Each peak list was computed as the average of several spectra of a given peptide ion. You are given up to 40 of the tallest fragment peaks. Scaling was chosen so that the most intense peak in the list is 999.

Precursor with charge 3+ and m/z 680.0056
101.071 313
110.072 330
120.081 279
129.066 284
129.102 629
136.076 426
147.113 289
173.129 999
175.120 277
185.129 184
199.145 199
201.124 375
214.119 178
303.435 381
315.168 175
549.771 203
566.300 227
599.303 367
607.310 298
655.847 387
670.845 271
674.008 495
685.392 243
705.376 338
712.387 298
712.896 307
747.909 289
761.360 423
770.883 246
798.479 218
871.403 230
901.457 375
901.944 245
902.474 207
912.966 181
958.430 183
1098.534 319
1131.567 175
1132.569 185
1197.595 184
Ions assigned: 147.113 -> y1 +K, 871.403 -> y7, 1098.534 -> y10 +GAV, 549.771 -> y10++, 1197.595 -> y11 +V, 599.303 -> y11++, 655.847 -> y12++ +I, 712.387 -> y13++ +I, 747.909 -> y14++ +A, 129.066 -> b2 +GA, 129.102 -> y1-H2O, 201.124 -> y2-NH3, 315.168 -> y3-NH3, 101.071 -> a2, 674.008 -> precursor-H2O+++, 110.072 -> imm H, 712.896 -> y13++ iso1
Suggested sequence: GADGN[+0.9840]QAIIVGAVHEC[+57.0215]LNAK
Confidence in the match: probable
Mods: deamidation on N5 and carbamidomethylation on C16
Elemental formula: C85H140N26O30S
Share of listed intensity explained: 45%
Order not shown by the fragments: G1-A2, D3-Q6, G11-V13, H14-A19

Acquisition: Biological source: Escherichia coli. Spectra were acquired by HCD fragmentation.